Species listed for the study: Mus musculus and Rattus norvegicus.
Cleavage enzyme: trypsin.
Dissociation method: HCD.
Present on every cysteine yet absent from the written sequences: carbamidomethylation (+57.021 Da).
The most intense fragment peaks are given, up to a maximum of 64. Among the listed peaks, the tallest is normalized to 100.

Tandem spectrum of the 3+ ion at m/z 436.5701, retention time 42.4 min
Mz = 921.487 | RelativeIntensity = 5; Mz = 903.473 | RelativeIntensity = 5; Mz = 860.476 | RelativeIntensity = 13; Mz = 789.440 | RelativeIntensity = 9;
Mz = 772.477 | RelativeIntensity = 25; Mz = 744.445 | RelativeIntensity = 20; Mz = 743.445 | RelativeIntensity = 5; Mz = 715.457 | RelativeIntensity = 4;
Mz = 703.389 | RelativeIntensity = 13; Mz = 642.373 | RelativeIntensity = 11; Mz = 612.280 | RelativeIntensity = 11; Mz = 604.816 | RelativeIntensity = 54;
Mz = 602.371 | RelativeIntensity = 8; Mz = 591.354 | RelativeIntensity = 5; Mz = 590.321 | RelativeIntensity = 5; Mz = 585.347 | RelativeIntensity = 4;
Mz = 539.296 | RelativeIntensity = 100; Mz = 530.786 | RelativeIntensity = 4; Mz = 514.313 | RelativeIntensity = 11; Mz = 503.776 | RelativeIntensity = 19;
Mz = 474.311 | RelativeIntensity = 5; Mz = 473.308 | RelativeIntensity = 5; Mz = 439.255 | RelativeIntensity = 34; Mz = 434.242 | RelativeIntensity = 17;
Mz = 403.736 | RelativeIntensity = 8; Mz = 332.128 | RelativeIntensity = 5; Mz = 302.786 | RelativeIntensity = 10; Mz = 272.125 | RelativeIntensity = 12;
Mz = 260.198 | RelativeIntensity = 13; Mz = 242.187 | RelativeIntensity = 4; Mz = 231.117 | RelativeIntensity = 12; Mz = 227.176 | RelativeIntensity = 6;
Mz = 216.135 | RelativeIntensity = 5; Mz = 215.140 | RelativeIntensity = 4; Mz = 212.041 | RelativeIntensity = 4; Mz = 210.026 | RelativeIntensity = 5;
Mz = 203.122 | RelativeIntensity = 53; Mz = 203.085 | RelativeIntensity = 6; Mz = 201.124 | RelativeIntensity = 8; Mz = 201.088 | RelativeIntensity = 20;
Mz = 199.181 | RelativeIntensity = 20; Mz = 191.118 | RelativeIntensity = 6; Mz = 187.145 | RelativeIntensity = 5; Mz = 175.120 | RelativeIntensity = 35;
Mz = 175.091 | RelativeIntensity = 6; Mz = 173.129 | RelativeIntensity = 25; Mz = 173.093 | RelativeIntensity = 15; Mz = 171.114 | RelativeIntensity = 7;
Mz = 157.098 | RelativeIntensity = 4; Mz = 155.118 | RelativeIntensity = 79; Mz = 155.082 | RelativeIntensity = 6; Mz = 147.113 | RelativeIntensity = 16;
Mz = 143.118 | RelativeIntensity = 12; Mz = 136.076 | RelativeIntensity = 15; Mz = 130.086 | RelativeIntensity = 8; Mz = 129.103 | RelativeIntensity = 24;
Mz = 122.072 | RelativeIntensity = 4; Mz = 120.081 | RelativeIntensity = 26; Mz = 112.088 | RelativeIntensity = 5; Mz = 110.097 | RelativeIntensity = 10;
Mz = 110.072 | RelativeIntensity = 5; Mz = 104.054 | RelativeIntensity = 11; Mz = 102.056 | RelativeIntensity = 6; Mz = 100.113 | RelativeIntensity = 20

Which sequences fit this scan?
VMAEAFQSLRR
Est. probability: 99%

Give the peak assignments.
539.30 [y9++], 604.82 [y10++], 203.12 [a2], 175.12 [y1], 439.26 [y7++], 120.08 [immonium F], 173.13 [int(SL-CO)], 201.09 [int(AE)], 503.78 [y8++], 173.09 [int(AE-CO)], 860.48 [y7-NH3], 231.12 [b2], 272.13 [int(AEA)], 642.37 [y5-NH3], 104.05 [immonium M], 514.31 [y4-NH3], 789.44 [y6-NH3], 403.74 [y6++], 201.12 [int(SL)], 203.09 [int(MA)], 175.09 [int(MA-CO)], 102.06 [immonium E], 112.09 [immonium R-NH3], 332.13 [int(MAE)], 530.79 [y9-NH3++]

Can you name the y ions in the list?
y1, y6, y7, y8, y9 and y10.

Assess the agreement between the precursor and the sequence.
Compared with the calculated m/z (436.5678), the error amounts to +5.3 ppm.

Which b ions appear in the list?
b2.

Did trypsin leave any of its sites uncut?
Missed sites: 1, after R10.